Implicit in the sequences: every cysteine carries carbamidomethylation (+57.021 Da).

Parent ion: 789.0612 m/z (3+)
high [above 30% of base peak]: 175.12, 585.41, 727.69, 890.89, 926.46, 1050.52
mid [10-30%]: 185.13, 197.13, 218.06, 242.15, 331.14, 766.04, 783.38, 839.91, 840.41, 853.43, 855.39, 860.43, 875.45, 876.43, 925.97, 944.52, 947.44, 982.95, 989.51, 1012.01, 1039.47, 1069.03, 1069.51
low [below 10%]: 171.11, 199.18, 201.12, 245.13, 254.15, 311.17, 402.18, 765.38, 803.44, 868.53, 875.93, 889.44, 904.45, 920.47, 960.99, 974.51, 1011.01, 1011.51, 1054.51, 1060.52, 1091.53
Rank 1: ALCGLTAGAIGACVGSPADLALIR and a calcium ion in place of two protons (+37.947 Da), position not fixed by the fragments
Reliability: 40%
Assignments: GL internal = 171.11; y1+ = 175.12; b2+ = 185.13; CG internal = 218.06; GAI internal = 242.15; LCG internal = 331.14; b4+ = 402.18; y5+ = 585.41; y22+++ = 727.69; y23+++ = 765.38; prec-NH3+++ = 783.38; y17++ = 839.91; y17++ M+1 = 840.41; y18++ = 875.45; y8-NH3+ = 889.44; y19++ = 925.97; y21++ = 1011.01; y21++ M+1 = 1011.51; y21++ M+2 = 1012.01; y10+ = 1050.52

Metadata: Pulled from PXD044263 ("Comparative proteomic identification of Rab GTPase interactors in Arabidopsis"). The origin of the sample is Arabidopsis thaliana. Sample details: strain: Col-0; material: roots; treatment: naphthyl acetic acid; dose: 5 µM; time: 3 days after treatment (17 days growth); medium: 0.3x Murashige and Skoog, 1% sucrose, liquid; extract: anti-GFP co-immunoprecipitation of crosslinked microsomes. The digesting enzyme was trypsin. The peptides were measured on Q Exactive.